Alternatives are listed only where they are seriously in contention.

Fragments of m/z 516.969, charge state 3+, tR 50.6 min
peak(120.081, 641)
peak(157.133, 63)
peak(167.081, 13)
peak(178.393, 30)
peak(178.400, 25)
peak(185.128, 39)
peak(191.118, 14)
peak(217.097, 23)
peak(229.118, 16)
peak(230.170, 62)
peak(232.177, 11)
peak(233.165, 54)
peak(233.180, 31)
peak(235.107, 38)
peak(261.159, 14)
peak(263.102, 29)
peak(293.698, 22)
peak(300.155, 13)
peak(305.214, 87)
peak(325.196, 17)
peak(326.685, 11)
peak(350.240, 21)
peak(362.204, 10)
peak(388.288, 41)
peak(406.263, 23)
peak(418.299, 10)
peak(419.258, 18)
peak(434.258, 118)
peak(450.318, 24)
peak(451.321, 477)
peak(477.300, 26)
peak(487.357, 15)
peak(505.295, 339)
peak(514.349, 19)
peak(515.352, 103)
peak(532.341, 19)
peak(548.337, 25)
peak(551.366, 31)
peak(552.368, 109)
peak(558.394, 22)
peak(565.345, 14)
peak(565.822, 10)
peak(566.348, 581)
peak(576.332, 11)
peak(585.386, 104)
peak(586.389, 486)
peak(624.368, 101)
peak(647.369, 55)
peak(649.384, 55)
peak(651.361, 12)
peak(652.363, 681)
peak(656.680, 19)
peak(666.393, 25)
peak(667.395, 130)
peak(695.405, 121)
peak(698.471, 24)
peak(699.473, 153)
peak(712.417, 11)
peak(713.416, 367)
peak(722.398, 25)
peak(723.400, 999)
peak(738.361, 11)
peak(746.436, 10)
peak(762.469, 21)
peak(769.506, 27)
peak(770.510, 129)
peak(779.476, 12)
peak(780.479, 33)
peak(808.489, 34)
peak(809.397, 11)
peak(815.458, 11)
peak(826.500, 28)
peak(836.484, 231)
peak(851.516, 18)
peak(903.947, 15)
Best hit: (tmtpro)-EAFALFDK(tmtpro)
Certainty: 99%
Elemental formula: C61[13C]14H115N11[15N]4O19
Monoisotopic mass: 1547.8845 Da
Protein's organism: Saccharomyces cerevisiae
Residues the ladder does not order: none
Assigned peaks:
451.321	y1 +K(tmtpro)
566.348	y2 +D
713.416	y3 +F
826.500	y4 +L
434.258	b1 +(tmtpro)-E
505.295	b2 +A
652.363	b3 +F
723.400	b4 +A
836.484	b5 +L
548.337	y2-18
695.405	y3-18
808.489	y4-18
406.263	a1
477.300	a2
624.368	a3
157.133	internal AL-28
185.128	internal AL
233.165	internal LF-28
235.107	internal FD-28
261.159	internal LF
263.102	internal FD
120.081	imm. F
305.214	intact tag

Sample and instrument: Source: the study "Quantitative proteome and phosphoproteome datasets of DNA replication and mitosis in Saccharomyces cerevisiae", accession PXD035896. Sampled organism(s): Saccharomyces cerevisiae. Conditions of this sample: strain: W303; material: cells; genotype: wild type; medium: YEPD (yeast extract, peptone, glucose); method: TMT isobaric labelling. For digestion, trypsin was used. Precursors were fragmented using HCD.